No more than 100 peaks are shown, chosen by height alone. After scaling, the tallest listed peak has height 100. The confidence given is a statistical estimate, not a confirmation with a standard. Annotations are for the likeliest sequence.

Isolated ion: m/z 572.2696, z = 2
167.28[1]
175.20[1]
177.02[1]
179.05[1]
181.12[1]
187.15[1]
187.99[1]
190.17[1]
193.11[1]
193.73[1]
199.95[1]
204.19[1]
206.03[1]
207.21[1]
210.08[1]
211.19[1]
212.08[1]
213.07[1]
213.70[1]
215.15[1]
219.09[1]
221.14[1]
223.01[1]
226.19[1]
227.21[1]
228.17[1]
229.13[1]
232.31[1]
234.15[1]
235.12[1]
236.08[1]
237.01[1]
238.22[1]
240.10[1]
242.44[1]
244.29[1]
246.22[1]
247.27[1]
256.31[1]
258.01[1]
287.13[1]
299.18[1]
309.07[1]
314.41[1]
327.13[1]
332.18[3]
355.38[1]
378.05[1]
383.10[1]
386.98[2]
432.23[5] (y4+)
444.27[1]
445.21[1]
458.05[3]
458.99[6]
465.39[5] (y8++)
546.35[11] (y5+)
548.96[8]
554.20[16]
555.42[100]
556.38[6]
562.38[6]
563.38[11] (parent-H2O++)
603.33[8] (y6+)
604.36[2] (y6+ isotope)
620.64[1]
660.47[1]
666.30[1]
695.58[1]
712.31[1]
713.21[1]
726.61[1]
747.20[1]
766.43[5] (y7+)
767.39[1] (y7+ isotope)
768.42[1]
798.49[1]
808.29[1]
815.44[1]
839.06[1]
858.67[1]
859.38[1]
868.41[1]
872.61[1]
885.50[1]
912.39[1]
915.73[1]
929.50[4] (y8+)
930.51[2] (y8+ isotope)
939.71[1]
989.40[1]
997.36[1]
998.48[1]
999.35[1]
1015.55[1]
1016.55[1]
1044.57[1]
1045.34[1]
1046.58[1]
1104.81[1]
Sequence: VS(+27.99)YYGNPTSK, 0.65 / (+27.99)-VSYYGNPTSK, 0.25
The fragments leave the site open.
Source protein: Regulator of Ty1 transposition protein 102 (RTT102, P53330); Species: Saccharomyces cerevisiae; Measured neutral mass: 1142.525 Da

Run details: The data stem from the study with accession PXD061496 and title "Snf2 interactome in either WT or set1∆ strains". The analysed material came from Saccharomyces cerevisiae. The study asks whether the histone H3K4 methyltransferase complex SET1C/COMPASS interacts with and methylates the SWI/SNF remodeler subunit Snf2 in vivo. GFP-tagged Snf2 was affinity-purified with GFP nanobodies from wild-type and set1 deletion yeast strains (three biological replicates each, plus untagged controls), and co-purifying proteins and modifications were identified by LC-MS/MS. Sample details: material: Snf2-GFP affinity purification; extract: GFP nanobody pull-down, in-gel trypsin digest. The digestion used trypsin. The experiment used Orbitrap Fusion as its mass spectrometer. Expect fragment mass errors of up to 0.5 m/z.